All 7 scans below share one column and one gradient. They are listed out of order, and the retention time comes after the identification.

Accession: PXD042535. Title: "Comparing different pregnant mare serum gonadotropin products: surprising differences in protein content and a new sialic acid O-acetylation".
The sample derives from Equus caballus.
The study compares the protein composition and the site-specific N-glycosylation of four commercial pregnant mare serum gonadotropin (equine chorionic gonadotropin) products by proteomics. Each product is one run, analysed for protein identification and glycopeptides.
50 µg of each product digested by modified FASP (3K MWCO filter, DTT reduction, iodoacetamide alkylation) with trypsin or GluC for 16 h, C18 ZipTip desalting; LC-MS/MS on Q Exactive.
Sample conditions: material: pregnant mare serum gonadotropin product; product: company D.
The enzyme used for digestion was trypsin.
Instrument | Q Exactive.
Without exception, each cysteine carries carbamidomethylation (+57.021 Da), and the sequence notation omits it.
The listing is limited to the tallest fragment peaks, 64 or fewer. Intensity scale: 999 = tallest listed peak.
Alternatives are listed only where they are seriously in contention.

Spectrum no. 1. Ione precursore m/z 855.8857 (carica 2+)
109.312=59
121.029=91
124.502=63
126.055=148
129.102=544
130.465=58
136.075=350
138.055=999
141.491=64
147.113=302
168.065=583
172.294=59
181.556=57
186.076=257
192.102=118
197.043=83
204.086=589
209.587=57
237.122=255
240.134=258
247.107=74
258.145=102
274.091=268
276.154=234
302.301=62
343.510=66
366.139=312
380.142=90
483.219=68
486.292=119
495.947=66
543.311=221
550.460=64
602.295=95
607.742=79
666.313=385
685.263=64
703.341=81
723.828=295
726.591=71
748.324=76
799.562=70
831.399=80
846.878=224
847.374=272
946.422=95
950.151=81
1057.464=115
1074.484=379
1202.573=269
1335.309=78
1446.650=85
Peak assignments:
147.113	y1 +K
276.154	y2 +E
486.292	y4 +PL
543.311	y5 +G
703.341	y6 +C
831.399	y7 +Q
946.422	y8 +D
1074.484	y9 +Q
1202.573	y10 +K
666.313	y11²⁺ +E
1446.650	y12 +D
723.828	y12²⁺
380.142	b3 +YTD
129.102	y1-H2O
258.145	y2-H2O
1057.464	y9-NH3
247.107	b2-H2O
237.122	a2
846.878	p-H2O²⁺
847.374	p-NH3²⁺
136.075	immonium Y
Interpretation: YTDEKQDQCGPLEK
Conf.: 0.99
Alternatives: none found
RT (min): 34.3

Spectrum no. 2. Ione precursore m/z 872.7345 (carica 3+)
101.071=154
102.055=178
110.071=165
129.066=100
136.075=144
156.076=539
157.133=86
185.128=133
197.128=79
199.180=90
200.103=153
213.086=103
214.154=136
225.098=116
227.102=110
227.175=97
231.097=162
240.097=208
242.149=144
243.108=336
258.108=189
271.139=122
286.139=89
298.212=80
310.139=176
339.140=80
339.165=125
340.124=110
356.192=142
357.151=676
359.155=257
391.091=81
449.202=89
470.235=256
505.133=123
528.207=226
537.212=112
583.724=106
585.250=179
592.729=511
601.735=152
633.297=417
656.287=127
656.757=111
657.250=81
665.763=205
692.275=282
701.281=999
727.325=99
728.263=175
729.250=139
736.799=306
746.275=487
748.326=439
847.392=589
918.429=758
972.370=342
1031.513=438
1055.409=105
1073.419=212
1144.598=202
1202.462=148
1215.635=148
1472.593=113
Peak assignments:
156.076	y1 +H
243.108	y2 +S
357.151	y3 +N
470.235	y4 +I
633.297	y5 +Y
748.326	y6 +D
847.392	y7 +V
918.429	y8 +A
1031.513	y9 +L
1144.598	y10 +L
1215.635	y11 +A
242.149	b2 +QL
356.192	b3 +N
746.275	b6 +CDD
972.370	b8 +PE
1073.419	b9 +T
1202.462	b10 +E
1472.593	b13 +QAA
225.098	y2-H2O
339.140	y3-H2O
340.124	y3-NH3
339.165	b3-NH3
728.263	b6-H2O
729.250	b6-NH3
1055.409	b9-H2O
101.071	a1
214.154	a2
157.133	AL-CO internal
185.128	AL internal
199.180	LL-CO internal
200.103	QA internal
213.086	DP internal
227.102	PE internal
227.175	LL internal
231.097	ET internal
240.097	EQ-H2O internal
258.108	EQ internal
271.139	QAA internal
286.139	AVD internal
298.212	ALL internal
359.155	TEQ internal
391.091	CDD internal
449.202	AVDY internal
505.133	NCDD internal
585.250	PETEQ internal
656.287	PETEQA internal
102.055	immonium E
110.071	immonium H
136.075	immonium Y
Interpretation: QLNCDDPETEQAALLAVDYINSH
Conf.: 0.99
Alternatives: none found
RT (min): 95.7

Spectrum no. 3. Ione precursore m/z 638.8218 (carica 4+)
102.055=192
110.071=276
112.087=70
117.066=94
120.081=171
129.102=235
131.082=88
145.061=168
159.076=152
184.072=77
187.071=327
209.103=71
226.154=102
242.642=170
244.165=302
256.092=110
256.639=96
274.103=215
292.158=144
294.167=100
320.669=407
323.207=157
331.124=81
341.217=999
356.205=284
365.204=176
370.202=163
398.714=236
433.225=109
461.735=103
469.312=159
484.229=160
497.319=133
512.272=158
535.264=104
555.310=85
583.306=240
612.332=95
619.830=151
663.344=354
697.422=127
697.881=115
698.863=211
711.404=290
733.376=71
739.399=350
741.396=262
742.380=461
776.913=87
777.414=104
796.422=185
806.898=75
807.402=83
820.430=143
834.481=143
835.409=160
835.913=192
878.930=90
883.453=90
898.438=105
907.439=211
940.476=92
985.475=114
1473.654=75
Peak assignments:
244.165	y2 +PK
341.217	y3 +P
469.312	y4 +K
697.422	y6 +VE
834.481	y7 +H
619.830	y11²⁺
663.344	y12²⁺ +S
698.863	y13²⁺ +A
742.380	y14²⁺ +S
806.898	y15²⁺ +E
835.409	y16²⁺ +G
878.930	y17²⁺ +S
907.439	y18²⁺ +G
985.475	y20²⁺ +GV
294.167	b2 +RH
365.204	b3 +A
512.272	b4 +F
256.639	b4²⁺
583.306	b5 +A
292.158	b5²⁺
320.669	b6²⁺ +G
739.399	b7 +V
370.202	b7²⁺
796.422	b8 +G
398.714	b8²⁺
883.453	b9 +S
940.476	b10 +G
535.264	b11²⁺ +E
129.102	y1-H2O
226.154	y2-H2O
323.207	y3-H2O
733.376	y14-H2O²⁺
898.438	y18-H2O²⁺
433.225	b9-H2O²⁺
461.735	b10-H2O²⁺
555.310	a5
711.404	a7
117.066	GS-CO internal
131.082	SA-CO internal
145.061	GS internal
159.076	SA internal
187.071	GE internal
209.103	HA internal
256.092	SGE-H2O internal
274.103	SGE internal
331.124	GSGE internal
102.055	immonium E
110.071	immonium H
112.087	immonium R-NH3
120.081	immonium F
807.402	y15²⁺ iso1
835.913	y16²⁺ iso1
Interpretation: RHAFAGVGSGESASGEAFHVEKPPK
Conf.: 0.99
Alternatives: none found
RT (min): 52.7

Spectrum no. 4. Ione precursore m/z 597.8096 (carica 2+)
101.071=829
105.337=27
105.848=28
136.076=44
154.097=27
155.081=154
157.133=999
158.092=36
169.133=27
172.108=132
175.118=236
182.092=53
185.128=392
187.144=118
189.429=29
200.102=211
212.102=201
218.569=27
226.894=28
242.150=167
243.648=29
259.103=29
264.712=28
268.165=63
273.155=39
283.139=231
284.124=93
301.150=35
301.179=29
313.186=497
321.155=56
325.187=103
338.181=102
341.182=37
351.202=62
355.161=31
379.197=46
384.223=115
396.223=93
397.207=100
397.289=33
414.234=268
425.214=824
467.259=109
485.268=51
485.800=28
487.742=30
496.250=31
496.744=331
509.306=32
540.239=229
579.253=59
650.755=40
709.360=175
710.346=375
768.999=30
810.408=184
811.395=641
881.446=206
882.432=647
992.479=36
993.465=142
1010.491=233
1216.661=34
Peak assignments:
175.118	y1 +R
338.181	y2 +Y
425.214	y3 +S
540.239	y4 +N[Deamidated]
710.346	y6 +IG
811.395	y7 +T
882.432	y8 +A
1010.491	y9 +Q
185.128	b2 +AL
313.186	b3 +Q
384.223	b4 +A
485.268	b5 +T
158.092	y1-NH3
321.155	y2-NH3
579.253	y5-H2O
992.479	y9-H2O
993.465	y9-NH3
496.744	y9-H2O²⁺
467.259	b5-H2O
157.133	a2
172.108	QA-CO internal
200.102	QA internal
242.150	LQ internal
283.139	QAT-H2O internal
301.150	QAT internal
414.234	LQAT internal
101.071	immonium Q
136.076	immonium Y
Interpretation: ALQATIGN[Deamidated]SYR
Conf.: 0.99
Alternatives: none found
RT (min): 52.6

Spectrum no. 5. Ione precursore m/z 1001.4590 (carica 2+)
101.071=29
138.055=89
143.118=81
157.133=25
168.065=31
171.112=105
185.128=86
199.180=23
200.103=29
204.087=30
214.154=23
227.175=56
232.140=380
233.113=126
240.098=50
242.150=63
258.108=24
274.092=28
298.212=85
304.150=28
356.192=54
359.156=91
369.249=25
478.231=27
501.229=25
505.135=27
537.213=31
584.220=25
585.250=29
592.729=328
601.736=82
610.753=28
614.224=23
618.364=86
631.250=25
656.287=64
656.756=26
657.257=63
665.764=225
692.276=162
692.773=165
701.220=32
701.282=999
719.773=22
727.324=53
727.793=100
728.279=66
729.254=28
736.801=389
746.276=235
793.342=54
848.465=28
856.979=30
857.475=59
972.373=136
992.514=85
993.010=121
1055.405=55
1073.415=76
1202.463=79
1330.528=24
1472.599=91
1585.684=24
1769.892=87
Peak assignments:
233.113	y2 +VD
304.150	y3 +A
242.150	b2 +QL
356.192	b3 +N
631.250	b5 +CD
746.276	b6 +D
972.373	b8 +PE
1073.415	b9 +T
1202.463	b10 +E
1330.528	b11 +Q
1472.599	b13 +AA
1585.684	b14 +L
614.224	b5-NH3
729.254	b6-NH3
1055.405	b9-H2O
101.071	a1
214.154	a2
298.212	ALL internal
359.156	TEQ internal
369.249	AALL internal
505.135	NCDD internal
585.250	PETEQ internal
656.287	PETEQA internal
Interpretation: QLNCDDPETEQAALLAVD
Conf.: 0.99
Alternatives: none found
RT (min): 85.8

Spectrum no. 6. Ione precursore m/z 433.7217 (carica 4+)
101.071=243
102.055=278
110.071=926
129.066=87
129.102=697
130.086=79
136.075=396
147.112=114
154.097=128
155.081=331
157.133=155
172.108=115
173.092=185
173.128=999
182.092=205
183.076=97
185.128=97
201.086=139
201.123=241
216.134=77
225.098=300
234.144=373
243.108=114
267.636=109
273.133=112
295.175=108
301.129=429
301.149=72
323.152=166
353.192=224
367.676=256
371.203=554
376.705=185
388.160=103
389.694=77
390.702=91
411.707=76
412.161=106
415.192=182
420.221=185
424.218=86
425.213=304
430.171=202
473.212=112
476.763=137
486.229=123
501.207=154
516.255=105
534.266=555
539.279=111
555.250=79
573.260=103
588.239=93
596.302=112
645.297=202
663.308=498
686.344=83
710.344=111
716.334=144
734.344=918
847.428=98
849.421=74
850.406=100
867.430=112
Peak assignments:
147.112	y1 +K
234.144	y2 +S
371.203	y3 +H
534.266	y4 +Y
267.636	y4²⁺
663.308	y5 +E
734.344	y6 +A
367.676	y6²⁺
847.428	y7 +L
424.218	y7²⁺
710.344	y14²⁺
129.102	y1-H2O
130.086	y1-NH3
216.134	y2-H2O
353.192	y3-H2O
516.255	y4-H2O
645.297	y5-H2O
323.152	y5-H2O²⁺
716.334	y6-H2O
182.092	b2-H2O
183.076	b2-NH3
295.175	b3-H2O
539.279	b5-NH3
596.302	b6-NH3
390.702	b9-H2O²⁺
867.430	b10-H2O
101.071	a1
172.108	a2
129.066	GA internal
157.133	AL-CO internal
173.092	AE-CO internal
173.128	SL-CO internal
185.128	AL internal
201.086	AE internal
201.123	SL internal
225.098	HS internal
243.108	GGGA internal
273.133	YH-CO internal
301.129	YH internal
301.149	KDG internal
388.160	YHS internal
412.161	EYH-H2O internal
430.171	EYH internal
501.207	AEYH internal
102.055	immonium E
110.071	immonium H
136.075	immonium Y
Interpretation: QALKDGGGASLAEYHSK
Conf.: 0.99
Alternatives: none found
RT (min): 40.7

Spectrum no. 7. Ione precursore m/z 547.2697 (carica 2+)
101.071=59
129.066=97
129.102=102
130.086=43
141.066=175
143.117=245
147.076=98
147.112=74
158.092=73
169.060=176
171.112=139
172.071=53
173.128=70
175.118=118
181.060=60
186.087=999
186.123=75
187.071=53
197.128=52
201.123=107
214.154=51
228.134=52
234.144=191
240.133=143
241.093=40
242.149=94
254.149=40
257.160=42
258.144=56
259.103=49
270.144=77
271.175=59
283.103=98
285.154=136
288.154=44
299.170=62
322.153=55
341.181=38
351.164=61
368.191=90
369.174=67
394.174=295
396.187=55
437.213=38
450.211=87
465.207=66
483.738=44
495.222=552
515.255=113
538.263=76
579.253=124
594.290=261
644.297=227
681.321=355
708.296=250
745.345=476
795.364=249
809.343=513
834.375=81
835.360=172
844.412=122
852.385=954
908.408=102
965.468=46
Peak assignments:
147.112	y1 +K
234.144	y2 +S
394.174	y3 +C
495.222	y4 +T
594.290	y5 +V
681.321	y6 +S
795.364	y7 +N
852.385	y8 +G
965.468	y9 +I
129.066	b2 +AG
242.149	b3 +I
299.170	b4 +G
129.102	y1-H2O
130.086	y1-NH3
834.375	y8-H2O
835.360	y8-NH3
396.187	b5-NH3
101.071	a2
214.154	a3
271.175	a4
538.263	p-H2O²⁺
228.134	GIG internal
241.093	GNS-H2O internal
259.103	GNS internal
270.144	SVT-H2O internal
285.154	IGN internal
288.154	SVT internal
Interpretation: AGIGNSVTCSK
Conf.: 0.99
Alternatives: none found
RT (min): 32.7